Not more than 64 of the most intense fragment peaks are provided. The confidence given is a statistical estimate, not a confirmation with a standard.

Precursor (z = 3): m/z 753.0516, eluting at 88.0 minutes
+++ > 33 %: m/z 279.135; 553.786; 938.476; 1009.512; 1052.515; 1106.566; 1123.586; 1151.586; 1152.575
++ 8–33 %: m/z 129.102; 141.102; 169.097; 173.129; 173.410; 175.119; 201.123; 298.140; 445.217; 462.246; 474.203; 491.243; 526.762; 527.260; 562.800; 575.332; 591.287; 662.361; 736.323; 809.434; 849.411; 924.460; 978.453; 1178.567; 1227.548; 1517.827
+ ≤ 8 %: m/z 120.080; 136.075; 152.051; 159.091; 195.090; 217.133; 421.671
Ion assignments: 175.119 is y1; 462.246 is y3; 575.332 is y4; 662.361 is y5; 809.434 is y6; 938.476 is y7; 1009.512 is y8; 1106.566 is y9; 553.786 is y9++; 924.460 is b10; 1052.515 is b12; 526.762 is b12++; 1151.586 is b13; 445.217 is y3-NH3; 1123.586 is a13; 141.102 is internal-PA-CO; 169.097 is internal-PA; 173.129 is internal-SI-CO; 201.123 is internal-SI; 298.140 is internal-PAE; 120.080 is imm F; 159.091 is imm W
Best match: AGGPGLERGEAGVPAEFSIWTR [probable, 90%]
Modified residues: none | Chemical formula: C100H153N29O31 | Monoisotopic mass: 2256.1287 Da | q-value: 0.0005 | Species: Homo sapiens | Observed mass: 2256.133 Da | Order taken from the database: A1-E10, A11-G12, W20-T21

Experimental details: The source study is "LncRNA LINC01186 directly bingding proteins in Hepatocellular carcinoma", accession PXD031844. Organism(s): Homo sapiens. The sample: strain: HepG2; material: cell lysate; extract: RNA pulldown, in-gel tryptic digest. Cleavage enzyme: trypsin. Instrument: Orbitrap Fusion (fragmentation by HCD).